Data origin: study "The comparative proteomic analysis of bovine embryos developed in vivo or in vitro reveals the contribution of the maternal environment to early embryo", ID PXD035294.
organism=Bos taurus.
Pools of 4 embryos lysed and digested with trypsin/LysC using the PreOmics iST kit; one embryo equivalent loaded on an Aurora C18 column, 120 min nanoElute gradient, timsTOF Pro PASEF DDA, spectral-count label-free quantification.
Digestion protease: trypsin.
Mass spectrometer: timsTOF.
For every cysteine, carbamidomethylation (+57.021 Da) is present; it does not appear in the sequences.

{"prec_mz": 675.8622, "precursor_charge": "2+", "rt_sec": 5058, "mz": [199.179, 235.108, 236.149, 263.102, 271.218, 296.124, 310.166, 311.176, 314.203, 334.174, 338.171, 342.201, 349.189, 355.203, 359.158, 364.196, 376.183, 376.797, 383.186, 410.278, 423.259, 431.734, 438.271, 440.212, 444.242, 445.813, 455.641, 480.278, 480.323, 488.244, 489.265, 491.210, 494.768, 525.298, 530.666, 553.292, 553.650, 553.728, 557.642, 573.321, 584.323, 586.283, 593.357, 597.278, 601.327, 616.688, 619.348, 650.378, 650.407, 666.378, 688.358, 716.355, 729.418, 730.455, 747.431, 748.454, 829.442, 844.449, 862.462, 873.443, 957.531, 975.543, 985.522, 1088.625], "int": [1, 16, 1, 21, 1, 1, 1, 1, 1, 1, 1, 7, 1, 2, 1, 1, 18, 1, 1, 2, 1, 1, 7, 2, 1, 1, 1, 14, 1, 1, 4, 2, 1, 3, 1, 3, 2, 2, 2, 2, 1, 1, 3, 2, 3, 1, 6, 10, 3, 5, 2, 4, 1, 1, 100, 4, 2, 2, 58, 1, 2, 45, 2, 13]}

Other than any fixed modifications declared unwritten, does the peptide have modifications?
No, there is none to report.

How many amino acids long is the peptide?
Its length is 12 residues.

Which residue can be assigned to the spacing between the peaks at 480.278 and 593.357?
A difference of 113.079 is observed; it matches leucine or isoleucine (L/I), residue mass 113.084.

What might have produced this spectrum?
DFLIDPGIGLYK
Certainty: 0.99

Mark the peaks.
ion	m/z
y3	423.26
y4	480.28
y5	593.36
y6	650.38
y7	747.43
y8	862.46
y8 2+	431.73
y9	975.54
y10	1088.63
b2	263.10
b3	376.18
b4	489.27
y8-H2O	844.45
y9-H2O	957.53
b5-H2O	586.28
a2	235.11
internal-GLY	334.17
internal-LID	342.20
internal-PGIGLY	601.33

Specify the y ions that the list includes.
y3, y4, y5, y6, y7, y8, y9 and y10.